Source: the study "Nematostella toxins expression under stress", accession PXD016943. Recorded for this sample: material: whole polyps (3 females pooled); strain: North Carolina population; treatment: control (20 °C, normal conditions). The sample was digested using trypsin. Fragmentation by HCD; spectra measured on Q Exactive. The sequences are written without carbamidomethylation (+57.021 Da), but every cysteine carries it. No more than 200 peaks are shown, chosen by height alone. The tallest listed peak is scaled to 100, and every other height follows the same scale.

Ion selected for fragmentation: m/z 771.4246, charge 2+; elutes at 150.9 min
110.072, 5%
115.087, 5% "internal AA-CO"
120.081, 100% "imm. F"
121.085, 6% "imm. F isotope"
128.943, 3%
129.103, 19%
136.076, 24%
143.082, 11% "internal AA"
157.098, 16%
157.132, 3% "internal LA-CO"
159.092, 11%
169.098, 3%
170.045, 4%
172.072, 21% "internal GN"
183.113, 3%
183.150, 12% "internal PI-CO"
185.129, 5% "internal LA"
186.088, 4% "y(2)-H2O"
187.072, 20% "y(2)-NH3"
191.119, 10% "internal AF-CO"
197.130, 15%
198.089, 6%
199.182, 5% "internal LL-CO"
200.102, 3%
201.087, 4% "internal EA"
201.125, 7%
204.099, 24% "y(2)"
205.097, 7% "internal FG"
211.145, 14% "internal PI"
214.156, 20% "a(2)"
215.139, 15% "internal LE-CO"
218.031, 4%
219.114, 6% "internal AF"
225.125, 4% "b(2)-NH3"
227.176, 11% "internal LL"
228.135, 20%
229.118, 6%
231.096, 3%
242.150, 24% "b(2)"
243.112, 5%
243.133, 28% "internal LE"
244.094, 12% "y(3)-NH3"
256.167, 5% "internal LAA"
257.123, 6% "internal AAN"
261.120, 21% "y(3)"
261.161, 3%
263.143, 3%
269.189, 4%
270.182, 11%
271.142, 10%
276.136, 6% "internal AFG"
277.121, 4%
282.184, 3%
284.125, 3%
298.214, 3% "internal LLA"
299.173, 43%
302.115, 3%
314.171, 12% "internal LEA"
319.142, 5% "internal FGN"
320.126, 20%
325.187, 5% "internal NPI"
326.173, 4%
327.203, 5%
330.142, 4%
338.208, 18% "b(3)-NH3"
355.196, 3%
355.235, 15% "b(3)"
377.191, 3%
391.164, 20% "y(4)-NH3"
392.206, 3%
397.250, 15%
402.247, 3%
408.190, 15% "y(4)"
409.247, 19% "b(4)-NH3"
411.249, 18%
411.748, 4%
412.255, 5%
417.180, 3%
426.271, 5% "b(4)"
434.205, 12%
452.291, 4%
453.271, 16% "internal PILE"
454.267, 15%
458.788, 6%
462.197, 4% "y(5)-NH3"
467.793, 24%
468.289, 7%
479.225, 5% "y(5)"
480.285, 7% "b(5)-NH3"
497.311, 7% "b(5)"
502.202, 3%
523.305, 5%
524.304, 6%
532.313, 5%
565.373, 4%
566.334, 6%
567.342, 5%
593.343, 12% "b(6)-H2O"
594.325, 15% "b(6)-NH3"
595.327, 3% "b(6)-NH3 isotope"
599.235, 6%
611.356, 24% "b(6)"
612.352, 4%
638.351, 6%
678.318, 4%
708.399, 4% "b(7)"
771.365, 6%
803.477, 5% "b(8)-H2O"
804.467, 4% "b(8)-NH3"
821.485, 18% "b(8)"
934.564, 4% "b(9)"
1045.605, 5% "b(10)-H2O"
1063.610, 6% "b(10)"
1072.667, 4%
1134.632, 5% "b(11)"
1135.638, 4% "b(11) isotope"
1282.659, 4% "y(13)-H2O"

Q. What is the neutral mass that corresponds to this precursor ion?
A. Mass (neutral) 1540.835 Da, computed as (m/z − 1.00728) × 2.

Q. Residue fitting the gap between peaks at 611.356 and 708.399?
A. Taking the difference yields 97.043, in agreement with proline (P), residue mass 97.053.

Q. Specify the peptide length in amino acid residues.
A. Peptide length = 15 residues.

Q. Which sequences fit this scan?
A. QLLAANPILEAFGNA, very strong

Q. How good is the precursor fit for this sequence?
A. Calculated m/z: 771.4197; error: +6.3 ppm.

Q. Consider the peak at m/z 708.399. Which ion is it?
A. m/z 708.399 is identified as b(7), representing the first 7 residues (QLLAANP), charge 1+.